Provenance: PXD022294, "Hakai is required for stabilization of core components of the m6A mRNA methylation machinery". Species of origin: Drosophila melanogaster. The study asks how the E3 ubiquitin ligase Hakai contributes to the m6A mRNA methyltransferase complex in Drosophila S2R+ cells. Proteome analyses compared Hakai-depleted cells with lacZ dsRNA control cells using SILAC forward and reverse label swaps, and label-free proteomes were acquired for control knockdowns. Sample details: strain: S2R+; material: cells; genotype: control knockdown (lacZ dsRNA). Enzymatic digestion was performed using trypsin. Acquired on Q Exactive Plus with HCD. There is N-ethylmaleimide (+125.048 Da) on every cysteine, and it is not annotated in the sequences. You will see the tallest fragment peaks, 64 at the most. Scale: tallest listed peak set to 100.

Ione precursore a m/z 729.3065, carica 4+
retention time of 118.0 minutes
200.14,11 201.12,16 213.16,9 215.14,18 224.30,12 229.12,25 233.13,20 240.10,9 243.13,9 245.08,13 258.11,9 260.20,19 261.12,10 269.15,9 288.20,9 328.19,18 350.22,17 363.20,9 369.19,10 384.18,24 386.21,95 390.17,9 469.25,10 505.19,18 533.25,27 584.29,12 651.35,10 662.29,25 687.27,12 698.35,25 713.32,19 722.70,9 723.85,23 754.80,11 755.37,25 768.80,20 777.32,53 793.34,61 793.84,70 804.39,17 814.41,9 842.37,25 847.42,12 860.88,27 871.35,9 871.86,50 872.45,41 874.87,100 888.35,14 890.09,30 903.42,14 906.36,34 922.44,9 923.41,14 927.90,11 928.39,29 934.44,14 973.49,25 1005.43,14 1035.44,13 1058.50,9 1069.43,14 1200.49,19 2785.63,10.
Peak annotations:
386.21	y3
533.25	y4
662.29	y5
777.32	y6
906.36	y7
1069.43	y8
213.16	b2
350.22	b3
651.35	b6
814.41	b7
793.34	b12^2+
874.87	b13^2+
369.19	y3-17
469.25	y4-64
713.32	y6-64
842.37	y7-64
888.35	y7-18
1005.43	y8-64
390.17	EYP internal
505.19	PYED internal
793.84	b12^2+ isotope
Matches:
1. IVHSVDYYNHCEYPYEDEM(+15.99)PNR (99%)
Modified residues: oxidation on M19 | Formula: C128H176N32O43S2 | Theoretical neutral mass: 2913.2010 Da | Precursor error: -1.4 ppm | Share of listed intensity explained: 47% | Bond coverage: 12 of 21 | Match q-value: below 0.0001 | Neutral mass: 2913.197 Da | Stretches of unproven order: I1-V2, S4-D6, Y8-E12, P20-R22